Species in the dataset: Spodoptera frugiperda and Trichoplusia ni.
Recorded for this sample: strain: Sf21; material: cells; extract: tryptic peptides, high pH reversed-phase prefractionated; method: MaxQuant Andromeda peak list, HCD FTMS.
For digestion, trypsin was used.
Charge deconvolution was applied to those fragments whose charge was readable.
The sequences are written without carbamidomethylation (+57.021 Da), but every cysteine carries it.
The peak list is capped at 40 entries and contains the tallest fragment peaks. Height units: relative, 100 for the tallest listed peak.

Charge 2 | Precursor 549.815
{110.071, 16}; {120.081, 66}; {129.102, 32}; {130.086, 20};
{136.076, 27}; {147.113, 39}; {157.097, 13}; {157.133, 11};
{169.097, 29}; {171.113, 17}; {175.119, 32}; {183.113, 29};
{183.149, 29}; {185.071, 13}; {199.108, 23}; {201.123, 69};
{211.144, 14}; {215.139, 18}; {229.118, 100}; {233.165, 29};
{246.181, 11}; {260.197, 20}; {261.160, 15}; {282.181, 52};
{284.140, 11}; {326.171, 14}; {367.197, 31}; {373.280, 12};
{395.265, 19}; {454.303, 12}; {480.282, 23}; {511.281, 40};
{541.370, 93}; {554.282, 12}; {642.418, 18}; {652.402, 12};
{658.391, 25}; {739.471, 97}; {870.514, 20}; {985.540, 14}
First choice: IDMPTPAILK (0.99)
Formula: C50H87N11O14S | Monoisotopic mass: 1097.6155 Da | Bonds covered: 8 of 9 | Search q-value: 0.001 | Order not shown by the fragments: P6-A7
Ion assignments: 129.102 = y1-H2O; 130.086 = y1-NH3; 147.113 = y1; 169.097 = int(PA); 171.113 = int(PT-CO); 199.108 = int(PT); 201.123 = a2; 229.118 = b2; 260.197 = y2; 282.181 = int(PAI); 367.197 = int(PTPA); 373.280 = y3; 395.265 = int(PAIL); 480.282 = int(PTPAI); 541.370 = y5; 642.418 = y6; 739.471 = y7; 870.514 = y8; 985.540 = y9